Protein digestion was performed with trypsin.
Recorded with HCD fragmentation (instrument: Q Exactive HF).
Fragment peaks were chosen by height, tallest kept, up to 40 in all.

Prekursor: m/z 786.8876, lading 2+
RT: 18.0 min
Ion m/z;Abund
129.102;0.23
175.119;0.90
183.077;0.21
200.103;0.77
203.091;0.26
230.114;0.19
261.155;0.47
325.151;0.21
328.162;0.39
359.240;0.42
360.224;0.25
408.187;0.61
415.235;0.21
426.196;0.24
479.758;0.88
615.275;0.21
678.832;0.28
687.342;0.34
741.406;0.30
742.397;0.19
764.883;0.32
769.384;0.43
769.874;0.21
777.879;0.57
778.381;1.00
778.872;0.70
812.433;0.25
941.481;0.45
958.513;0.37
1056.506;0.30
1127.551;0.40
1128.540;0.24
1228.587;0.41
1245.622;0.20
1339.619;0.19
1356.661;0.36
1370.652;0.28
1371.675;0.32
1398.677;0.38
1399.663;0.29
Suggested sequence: AQQTADEANERALR
P(correct): 0.90
Modified residues: none | Molecular formula: C62H105N23O25 | Calculated monoisotopic mass: 1571.7652 Da | Neutral mass: 1571.761 Da
Annotated peaks:
m/z 175.119: y(1)
m/z 183.077: b(2)-NH3
m/z 200.103: b(2)
m/z 230.114: internal-QT
m/z 328.162: b(3)
m/z 359.240: y(3)
m/z 415.235: y(7) 2+
m/z 479.758: y(8) 2+
m/z 615.275: b(6)
m/z 678.832: y(12)-NH3 2+
m/z 687.342: y(12) 2+
m/z 741.406: y(6)-NH3
m/z 777.879: p-H2O 2+
m/z 778.381: p-NH3 2+
m/z 812.433: y(7)-NH3
m/z 941.481: y(8)-NH3
m/z 958.513: y(8)
m/z 1056.506: y(9)-NH3
m/z 1127.551: y(10)-NH3
m/z 1228.587: y(11)-NH3
m/z 1245.622: y(11)
m/z 1356.661: y(12)-NH3
m/z 1398.677: b(13)